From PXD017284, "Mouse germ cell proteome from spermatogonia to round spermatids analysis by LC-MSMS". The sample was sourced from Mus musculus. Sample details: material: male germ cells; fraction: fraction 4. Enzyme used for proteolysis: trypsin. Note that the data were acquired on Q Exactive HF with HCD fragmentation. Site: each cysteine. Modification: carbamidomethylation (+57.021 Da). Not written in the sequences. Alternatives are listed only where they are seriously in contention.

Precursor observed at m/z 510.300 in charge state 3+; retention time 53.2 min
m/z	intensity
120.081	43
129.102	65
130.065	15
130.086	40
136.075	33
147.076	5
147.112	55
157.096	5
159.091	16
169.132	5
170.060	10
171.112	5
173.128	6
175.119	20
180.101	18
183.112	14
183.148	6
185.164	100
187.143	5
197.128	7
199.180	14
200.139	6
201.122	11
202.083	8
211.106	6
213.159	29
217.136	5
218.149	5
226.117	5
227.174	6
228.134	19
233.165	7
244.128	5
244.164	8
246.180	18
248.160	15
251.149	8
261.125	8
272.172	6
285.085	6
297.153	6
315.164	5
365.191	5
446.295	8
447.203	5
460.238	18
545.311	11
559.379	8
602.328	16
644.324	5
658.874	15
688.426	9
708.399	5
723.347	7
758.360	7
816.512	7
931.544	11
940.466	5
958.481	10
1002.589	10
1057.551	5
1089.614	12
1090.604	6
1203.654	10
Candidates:
  IVLNSADKELSLVK: 0.99
PTMs: none | Formula: C68H121N17O22 | Monoisotopic mass: 1527.8872 Da | Taxon: Mus musculus | Precursor neutral mass: 1527.878 Da | Order not shown by the fragments: S11-L12
Fragment ions:
185.164	a2+
129.102	y1-H2O+
147.112	y1+
130.086	y1-NH3+
213.159	b2+
228.134	internal LN
246.180	y2+
602.328	y11++
658.874	y12++
183.112	internal LS-H2O
1089.614	y10+
201.122	internal LS
545.311	y10++
931.544	y8+
1002.589	y9+
1203.654	y11+
688.426	y6+
559.379	y5+
202.083	internal NS
446.295	y4+
816.512	y7+
200.139	internal LN-CO
297.153	internal LNS-H2O
173.128	internal LS-CO
708.399	y13++
315.164	internal LNS
244.128	internal DK